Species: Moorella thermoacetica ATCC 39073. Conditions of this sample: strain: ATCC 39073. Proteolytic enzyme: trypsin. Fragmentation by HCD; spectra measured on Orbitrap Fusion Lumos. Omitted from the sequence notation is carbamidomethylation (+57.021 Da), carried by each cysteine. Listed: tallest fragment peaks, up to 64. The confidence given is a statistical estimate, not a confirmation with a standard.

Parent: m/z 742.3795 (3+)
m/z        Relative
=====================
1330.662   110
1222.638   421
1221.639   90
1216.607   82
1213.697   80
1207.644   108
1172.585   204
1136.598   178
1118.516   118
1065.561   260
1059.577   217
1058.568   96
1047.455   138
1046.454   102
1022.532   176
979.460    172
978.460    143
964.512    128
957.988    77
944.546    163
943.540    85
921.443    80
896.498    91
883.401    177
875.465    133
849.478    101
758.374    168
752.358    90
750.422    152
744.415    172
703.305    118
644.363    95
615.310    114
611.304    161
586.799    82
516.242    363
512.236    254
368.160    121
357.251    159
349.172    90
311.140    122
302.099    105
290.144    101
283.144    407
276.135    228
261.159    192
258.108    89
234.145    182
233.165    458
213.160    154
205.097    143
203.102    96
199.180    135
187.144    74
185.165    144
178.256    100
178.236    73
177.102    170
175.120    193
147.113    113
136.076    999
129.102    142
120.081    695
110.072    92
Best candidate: FYGEAITINGHFFLVPEDR (confidence 90%)
Explained intensity: 35% | Bond coverage: 10 of 18 | Observed mass: 2224.117 Da | Order taken from the database: F1-Y2, E4-I8, G10-H11, F13-L14, P16-E17
Marked peaks: y1 175.120; y2 290.144; y4 516.242; y5 615.310; y7 875.465; y8 1022.532; y10 1216.607; y11 1330.662; y17 2+ 957.988; b2 311.140; b3 368.160; a2 283.144; int(GEA) 258.108; imm(H) 110.072; imm(F) 120.081; imm(Y) 136.076
Likely co-fragmented peptide: IIGDHTDMYAQGYFVYDSK/3 at m/z 741.68, with y1 147.113; y2 234.145; y3 349.172; y4 512.236; y5 611.304; b7 752.358; y6 758.374; b8 883.401; y7 921.443; y8 978.460